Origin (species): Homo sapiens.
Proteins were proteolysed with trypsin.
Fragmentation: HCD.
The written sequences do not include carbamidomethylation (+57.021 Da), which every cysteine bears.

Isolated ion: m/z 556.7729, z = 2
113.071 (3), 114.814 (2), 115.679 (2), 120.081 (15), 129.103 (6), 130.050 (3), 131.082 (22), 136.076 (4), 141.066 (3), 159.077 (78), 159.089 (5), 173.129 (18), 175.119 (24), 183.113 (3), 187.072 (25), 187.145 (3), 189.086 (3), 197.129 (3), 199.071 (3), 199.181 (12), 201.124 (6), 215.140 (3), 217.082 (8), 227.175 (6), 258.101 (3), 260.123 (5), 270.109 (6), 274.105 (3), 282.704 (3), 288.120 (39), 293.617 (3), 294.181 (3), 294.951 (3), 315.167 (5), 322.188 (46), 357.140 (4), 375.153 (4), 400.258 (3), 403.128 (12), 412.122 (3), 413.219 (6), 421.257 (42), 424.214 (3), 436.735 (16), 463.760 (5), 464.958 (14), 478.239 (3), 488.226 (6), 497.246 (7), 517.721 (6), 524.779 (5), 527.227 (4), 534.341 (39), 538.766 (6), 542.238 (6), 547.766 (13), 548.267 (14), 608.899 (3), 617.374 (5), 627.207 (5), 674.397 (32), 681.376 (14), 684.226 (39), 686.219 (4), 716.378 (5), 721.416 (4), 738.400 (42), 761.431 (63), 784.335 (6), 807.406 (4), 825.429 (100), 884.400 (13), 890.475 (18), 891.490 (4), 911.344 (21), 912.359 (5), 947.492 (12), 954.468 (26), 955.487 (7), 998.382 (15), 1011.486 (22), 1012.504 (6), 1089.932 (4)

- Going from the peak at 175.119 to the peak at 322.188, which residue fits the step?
  The residue mass of phenylalanine (F) is 147.068, which matches the gap of 147.069.

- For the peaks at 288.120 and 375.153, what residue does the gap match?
  The residue matching the gap of 87.033 is serine (S), residue mass 87.032.

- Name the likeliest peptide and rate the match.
  1. TGESGM(ox)IVFR 99%

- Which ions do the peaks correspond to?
  825.429 is y7; 159.077 is b2; 761.431 is y7-CH4SO; 322.188 is y2; 421.257 is y3; 738.400 is y6; 534.341 is y4; 288.120 is b3; 674.397 is y6-CH4SO; 954.468 is y8; 187.072 is internal GE; 175.119 is y1; 1011.486 is y9; 131.082 is a2; 890.475 is y8-CH4SO; 120.081 is imm. F; 681.376 is y5; 548.267 is precursor-NH3^2+; 547.766 is precursor-H2O^2+; 947.492 is y9-CH4SO; 217.082 is internal ES; 497.246 is y9-H2O^2+; 270.109 is b3-H2O; 413.219 is y7^2+; 524.779 is precursor-CH4SO^2+; 260.123 is a3; 617.374 is y5-CH4SO; 375.153 is b4; 357.140 is b4-H2O; 141.066 is b2-H2O; 189.086 is internal ES-CO; 274.105 is internal GES; 199.071 is internal ES-H2O